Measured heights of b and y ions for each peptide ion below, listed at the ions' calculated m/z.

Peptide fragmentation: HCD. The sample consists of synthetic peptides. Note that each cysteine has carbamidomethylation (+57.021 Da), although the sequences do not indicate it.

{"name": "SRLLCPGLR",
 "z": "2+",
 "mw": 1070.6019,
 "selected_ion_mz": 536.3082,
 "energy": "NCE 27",
 "moz": [175.119, 244.140, 392.710, 442.277, 470.309, 492.792, 602.308, 630.339, 715.392, 784.413, 828.476, 897.497],
 "RelativeIntensity": [100, 27, 11, 38, 15, 26, 40, 50, 35, 22, 65, 67],
 "assignment": ["y1", "b2", "b7^2+", "y4", "b4", "y8^2+", "y5", "b5", "y6", "b7", "y7", "b8"]}

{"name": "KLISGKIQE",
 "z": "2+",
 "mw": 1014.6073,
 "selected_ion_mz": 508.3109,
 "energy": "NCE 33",
 "moz": [148.060, 242.186, 276.119, 314.213, 355.270, 389.203, 442.302, 499.324, 517.298, 574.320, 661.352, 774.436, 887.520],
 "RelativeIntensity": [4, 23, 9, 2, 19, 4, 4, 43, 6, 23, 79, 100, 49],
 "assignment": ["y1", "b2", "y2", "b6^2+", "b3", "y3", "b4", "b5", "y4", "y5", "y6", "y7", "y8"]}

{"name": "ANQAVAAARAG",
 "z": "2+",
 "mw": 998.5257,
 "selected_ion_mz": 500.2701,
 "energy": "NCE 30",
 "moz": [147.076, 186.087, 303.178, 314.146, 374.215, 385.183, 407.730, 445.252, 484.251, 516.289, 615.357, 686.394, 814.453],
 "RelativeIntensity": [11, 16, 5, 28, 17, 12, 5, 31, 4, 100, 83, 73, 18],
 "assignment": ["y2", "b2", "y3", "b3", "y4", "b4", "y9^2+", "y5", "b5", "y6", "y7", "y8", "y9"]}

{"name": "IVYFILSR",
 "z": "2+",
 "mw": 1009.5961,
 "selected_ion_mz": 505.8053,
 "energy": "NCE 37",
 "moz": [175.119, 213.160, 262.151, 375.235, 376.223, 488.319, 635.388, 636.376, 798.451, 897.519],
 "RelativeIntensity": [13, 24, 6, 14, 2, 27, 35, 8, 100, 15],
 "assignment": ["y1", "b2", "y2", "y3", "b3", "y4", "y5", "b5", "y6", "y7"]}

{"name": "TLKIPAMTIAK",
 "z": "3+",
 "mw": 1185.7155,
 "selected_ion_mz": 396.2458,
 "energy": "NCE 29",
 "moz": [147.113, 215.139, 218.150, 277.189, 331.234, 343.234, 366.210, 432.282, 456.318, 563.322, 624.408, 634.359, 731.412],
 "RelativeIntensity": [66, 38, 100, 5, 33, 32, 14, 63, 90, 51, 32, 18, 53],
 "assignment": ["y1", "b2", "y2", "b5^2+", "y3", "b3", "y7^2+", "y4", "b4", "y5", "b6", "y6", "y7"]}

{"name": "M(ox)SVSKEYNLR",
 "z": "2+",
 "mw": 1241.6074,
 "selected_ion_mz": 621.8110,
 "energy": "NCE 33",
 "moz": [175.119, 235.075, 288.203, 334.143, 402.246, 411.727, 421.175, 455.243, 504.777, 548.293, 565.309, 678.313, 694.352, 822.447, 909.479, 955.419, 1008.547, 1095.579],
 "RelativeIntensity": [11, 29, 4, 26, 7, 5, 3, 23, 15, 15, 31, 1, 53, 33, 100, 2, 25, 12],
 "assignment": ["y1", "b2", "y2", "b3", "y3", "y6^2+", "b4", "y7^2+", "y8^2+", "y9^2+", "y4", "b6", "y5", "y6", "y7", "b8", "y8", "y9"]}

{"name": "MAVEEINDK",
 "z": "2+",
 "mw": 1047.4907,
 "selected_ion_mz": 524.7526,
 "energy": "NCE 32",
 "moz": [147.113, 203.085, 262.140, 302.153, 376.183, 423.714, 431.196, 489.267, 560.238, 618.309, 747.352, 846.420, 917.457],
 "RelativeIntensity": [5, 100, 2, 18, 31, 7, 3, 23, 2, 41, 76, 83, 52],
 "assignment": ["y1", "b2", "y2", "b3", "y3", "y7^2+", "b4", "y4", "b5", "y5", "y6", "y7", "y8"]}

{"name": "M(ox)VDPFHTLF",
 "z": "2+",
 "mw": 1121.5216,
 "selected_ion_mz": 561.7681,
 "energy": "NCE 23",
 "moz": [166.086, 247.111, 279.170, 362.138, 372.163, 380.218, 381.203, 422.687, 438.716, 479.229, 517.277, 606.259, 664.345, 761.398, 844.366, 876.425, 957.450, 975.493],
 "RelativeIntensity": [48, 61, 8, 51, 1, 3, 6, 45, 3, 77, 7, 3, 3, 69, 17, 100, 44, 10],
 "assignment": ["y1", "b2", "y2", "b3", "b6^2+", "y3", "y6^2+", "b7^2+", "y7^2+", "b8^2+", "y4", "b5", "y5", "y6", "b7", "y7", "b8", "y8"]}

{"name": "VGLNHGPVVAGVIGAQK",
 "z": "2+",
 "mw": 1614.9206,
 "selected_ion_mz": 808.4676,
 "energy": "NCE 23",
 "moz": [147.113, 275.171, 346.208, 384.224, 403.230, 516.314, 521.283, 550.814, 578.305, 616.859, 635.867, 672.404, 673.881, 730.423, 735.415, 743.441, 758.933, 774.426, 842.509, 873.494, 944.531, 1038.631, 1095.652, 1100.621, 1213.705, 1232.711, 1341.764, 1469.822],
 "RelativeIntensity": [9, 17, 4, 7, 48, 33, 85, 7, 57, 62, 7, 17, 45, 16, 9, 32, 16, 16, 16, 30, 20, 62, 100, 35, 32, 17, 22, 6],
 "assignment": ["y1", "y2", "y3", "b4", "y4", "y5", "b5", "b12^2+", "b6", "y13^2+", "b14^2+", "y7", "y14^2+", "y15^2+", "b16^2+", "y8", "y16^2+", "b8", "y9", "b9", "b10", "y11", "y12", "b12", "b13", "y13", "b15", "b16"]}